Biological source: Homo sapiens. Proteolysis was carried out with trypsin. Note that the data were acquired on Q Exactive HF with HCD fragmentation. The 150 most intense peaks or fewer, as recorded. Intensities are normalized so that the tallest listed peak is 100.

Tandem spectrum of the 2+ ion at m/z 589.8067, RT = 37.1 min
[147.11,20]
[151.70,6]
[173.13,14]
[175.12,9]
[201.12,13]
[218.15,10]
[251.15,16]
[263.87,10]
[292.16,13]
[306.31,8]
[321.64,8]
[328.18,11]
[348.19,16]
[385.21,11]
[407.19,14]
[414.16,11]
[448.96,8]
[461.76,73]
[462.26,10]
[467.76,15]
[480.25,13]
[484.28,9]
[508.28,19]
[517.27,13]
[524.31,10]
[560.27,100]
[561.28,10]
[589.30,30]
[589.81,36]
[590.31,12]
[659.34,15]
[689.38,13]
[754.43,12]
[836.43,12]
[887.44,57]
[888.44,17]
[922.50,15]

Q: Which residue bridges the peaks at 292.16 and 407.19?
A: For a gap of 115.03, the match is aspartate (D), with residue mass 115.03.

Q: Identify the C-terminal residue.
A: Residue: lysine (K).

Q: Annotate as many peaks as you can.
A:
mz,ion
147.11,y1
292.16,b2
328.18,int(DLV)
348.19,y3
407.19,b3
414.16,int(PDNS)
508.28,y9(2+)
560.27,y5
561.28,y5 M+1
589.81,precursor(2+)
590.31,precursor(2+) M+1
659.34,y6
887.44,y8
888.44,y8 M+1

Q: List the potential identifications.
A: YKDLVPDNSK
Est. probability: 0.99

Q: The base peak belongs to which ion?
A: m/z 560.27, ion y5, the last 5 residues (PDNSK), charge 1+.